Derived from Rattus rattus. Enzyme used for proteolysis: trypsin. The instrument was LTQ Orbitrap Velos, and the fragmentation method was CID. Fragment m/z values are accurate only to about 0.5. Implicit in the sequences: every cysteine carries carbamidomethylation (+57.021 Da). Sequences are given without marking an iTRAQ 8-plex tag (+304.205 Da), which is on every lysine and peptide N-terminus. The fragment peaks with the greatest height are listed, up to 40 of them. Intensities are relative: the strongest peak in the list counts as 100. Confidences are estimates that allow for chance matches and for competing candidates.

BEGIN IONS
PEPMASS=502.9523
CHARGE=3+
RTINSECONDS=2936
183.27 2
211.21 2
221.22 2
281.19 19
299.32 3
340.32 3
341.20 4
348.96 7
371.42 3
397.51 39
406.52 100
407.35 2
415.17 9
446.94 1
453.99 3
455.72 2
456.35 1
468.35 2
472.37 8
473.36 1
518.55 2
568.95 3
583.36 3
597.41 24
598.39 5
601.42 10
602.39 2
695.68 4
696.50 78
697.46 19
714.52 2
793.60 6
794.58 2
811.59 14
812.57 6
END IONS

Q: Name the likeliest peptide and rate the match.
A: YEVPLETPRV, very strong, 99%

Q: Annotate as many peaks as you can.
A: 371.42 (y3); 397.51 (b4++ or y7-H2O++); 406.52 (y7++); 453.99 (b5++); 468.35 (b1); 472.37 (y4); 473.36 (y4 M+1); 518.55 (b6++); 568.95 (b7++); 597.41 (b2); 598.39 (b2 M+1); 601.42 (y5); 602.39 (y5 M+1); 695.68 (b9++); 696.50 (b3); 697.46 (b3 M+1); 714.52 (y6); 811.59 (y7); 812.57 (y7 M+1)